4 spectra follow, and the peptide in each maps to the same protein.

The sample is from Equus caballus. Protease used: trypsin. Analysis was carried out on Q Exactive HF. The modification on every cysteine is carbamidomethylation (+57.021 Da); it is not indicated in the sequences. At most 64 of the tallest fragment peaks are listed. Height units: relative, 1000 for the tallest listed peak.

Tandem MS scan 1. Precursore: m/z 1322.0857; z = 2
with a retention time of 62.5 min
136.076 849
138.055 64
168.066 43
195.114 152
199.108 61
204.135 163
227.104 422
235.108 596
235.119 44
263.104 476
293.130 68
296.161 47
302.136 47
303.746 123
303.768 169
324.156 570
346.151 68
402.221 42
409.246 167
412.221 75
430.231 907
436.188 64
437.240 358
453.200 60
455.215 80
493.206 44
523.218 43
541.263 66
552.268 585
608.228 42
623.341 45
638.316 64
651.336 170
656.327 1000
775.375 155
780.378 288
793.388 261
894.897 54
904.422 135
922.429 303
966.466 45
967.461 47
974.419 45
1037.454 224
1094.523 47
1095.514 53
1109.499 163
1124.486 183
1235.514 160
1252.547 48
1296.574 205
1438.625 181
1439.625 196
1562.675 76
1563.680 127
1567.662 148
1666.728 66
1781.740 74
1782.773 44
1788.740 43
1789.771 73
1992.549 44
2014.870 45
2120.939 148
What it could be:
1) DFYPPEIDVEWQSN[Deamidated]EHPEPEGK (99%)
Labelled peaks: immonium Y (136.076), internal PP (195.114), internal PE-CO (199.108), y2 (204.135), internal PE (227.104), a2 (235.108), internal HP (235.119), b2 (263.104), internal PPE (324.156), y4-H2O (412.221), y4 (430.231), internal PPEI (437.240), internal PEPE (453.200), internal PEID (455.215), internal EHPE (493.206), b4 (523.218), y5-H2O (541.263), internal PPEID (552.268), y6-H2O (638.316), internal PPEIDV (651.336), y6 (656.327), y7-H2O (775.375), y7 (793.388), y8-H2O (904.422), y8 (922.429), y9 (1037.454), y19++ (1109.499), y10 (1124.486), y11-NH3 (1235.514), y11 (1252.547), y12 (1438.625), y12 isotope (1439.625), y13 (1567.662), y14 (1666.728), y15 (1781.740), y18 (2120.939)

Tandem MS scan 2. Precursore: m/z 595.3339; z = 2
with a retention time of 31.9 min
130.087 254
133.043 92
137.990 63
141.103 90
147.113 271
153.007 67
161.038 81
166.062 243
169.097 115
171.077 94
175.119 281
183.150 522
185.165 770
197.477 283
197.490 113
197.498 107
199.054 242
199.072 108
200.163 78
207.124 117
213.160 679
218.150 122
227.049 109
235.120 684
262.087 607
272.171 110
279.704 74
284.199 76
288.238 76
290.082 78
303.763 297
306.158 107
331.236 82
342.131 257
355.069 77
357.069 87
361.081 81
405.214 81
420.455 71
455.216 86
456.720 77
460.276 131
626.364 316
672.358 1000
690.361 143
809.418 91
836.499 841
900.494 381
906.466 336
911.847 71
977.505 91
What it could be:
1) VLAPHPDELAK (99%)
Labelled peaks: y1-NH3 (130.087), y1 (147.113), a2 (185.165), b2 (213.160), y2 (218.150), b3 (284.199), internal APH (306.158), y3 (331.236), internal PDE (342.131), y7++ (405.214), internal PDEL (455.216), y4 (460.276), y6 (672.358), y7 (809.418), y8 (906.466), y9 (977.505)

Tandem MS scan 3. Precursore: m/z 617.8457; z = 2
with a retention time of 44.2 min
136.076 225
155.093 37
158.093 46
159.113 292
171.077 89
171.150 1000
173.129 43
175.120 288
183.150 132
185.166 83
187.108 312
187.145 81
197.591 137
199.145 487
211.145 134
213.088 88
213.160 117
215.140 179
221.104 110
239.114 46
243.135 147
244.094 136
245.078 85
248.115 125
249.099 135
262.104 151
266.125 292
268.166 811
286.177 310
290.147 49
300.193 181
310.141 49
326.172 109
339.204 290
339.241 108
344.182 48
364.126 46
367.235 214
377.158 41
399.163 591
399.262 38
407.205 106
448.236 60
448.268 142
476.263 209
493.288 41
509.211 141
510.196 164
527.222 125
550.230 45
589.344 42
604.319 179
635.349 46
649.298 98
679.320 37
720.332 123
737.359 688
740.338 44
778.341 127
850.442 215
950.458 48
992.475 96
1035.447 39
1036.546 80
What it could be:
1) VVSVLPIQHQD (99%)
Labelled peaks: internal VS-CO (159.113), a2 (171.150), internal LP-CO (183.150), internal VL-CO (185.166), internal VS (187.108), b2 (199.145), internal LP (211.145), internal VL (213.160), y2-H2O (244.094), y2-NH3 (245.078), y2 (262.104), internal QH (266.125), b3-H2O (268.166), b3 (286.177), internal SVL (300.193), internal PIQ (339.204), b4-H2O (367.235), y3 (399.163), internal VSVL (399.262), internal PIQH (476.263), y4-H2O (509.211), y4-NH3 (510.196), y4 (527.222), internal PIQHQ (604.319), y6-NH3 (720.332), y6 (737.359), y7 (850.442), y9 (1036.546)

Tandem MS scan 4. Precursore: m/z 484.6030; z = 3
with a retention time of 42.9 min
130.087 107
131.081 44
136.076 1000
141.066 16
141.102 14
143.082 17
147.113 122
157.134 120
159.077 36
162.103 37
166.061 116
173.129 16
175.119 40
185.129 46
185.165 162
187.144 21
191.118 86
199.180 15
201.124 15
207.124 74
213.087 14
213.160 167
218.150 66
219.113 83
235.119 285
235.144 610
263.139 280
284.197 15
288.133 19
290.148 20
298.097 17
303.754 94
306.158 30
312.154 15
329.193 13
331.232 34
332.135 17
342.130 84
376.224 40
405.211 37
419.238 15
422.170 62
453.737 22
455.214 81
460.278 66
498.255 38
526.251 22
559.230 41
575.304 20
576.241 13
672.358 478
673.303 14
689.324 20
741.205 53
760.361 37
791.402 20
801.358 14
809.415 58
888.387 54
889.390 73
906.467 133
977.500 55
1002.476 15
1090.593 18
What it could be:
1) VYVLAPHPDELAK (99%)
Labelled peaks: y1-NH3 (130.087), immonium Y (136.076), y1 (147.113), internal LA-CO (157.134), internal LA (185.129), internal VL-CO (185.165), y2-NH3 (201.124), internal PH-CO (207.124), internal PD (213.087), internal VL (213.160), y2 (218.150), internal PH (235.119), a2 (235.144), b2 (263.139), internal VLA (284.197), internal APH (306.158), y3 (331.232), internal PDE (342.130), internal YVL (376.224), y7++ (405.211), internal LAPH (419.238), y8++ (453.737), internal PDEL (455.214), y4 (460.278), internal PDELA (526.251), y5 (575.304), internal PHPDE (576.241), y6 (672.358), internal PHPDEL (689.324), y7-H2O (791.402), y7 (809.415), y8 (906.467), y9 (977.500), y10 (1090.593)

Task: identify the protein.
Immunoglobulin heavy constant mu (IGHM, H9GZQ9).

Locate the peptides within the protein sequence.
VVSVLPIQHQD (309-319), VYVLAPHPDELAK (355-367), VLAPHPDELAK (357-367), DFYPPEIDVEWQSNEHPEPEGK (378-399).

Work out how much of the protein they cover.
Coverage = 46/525 residues = 9%.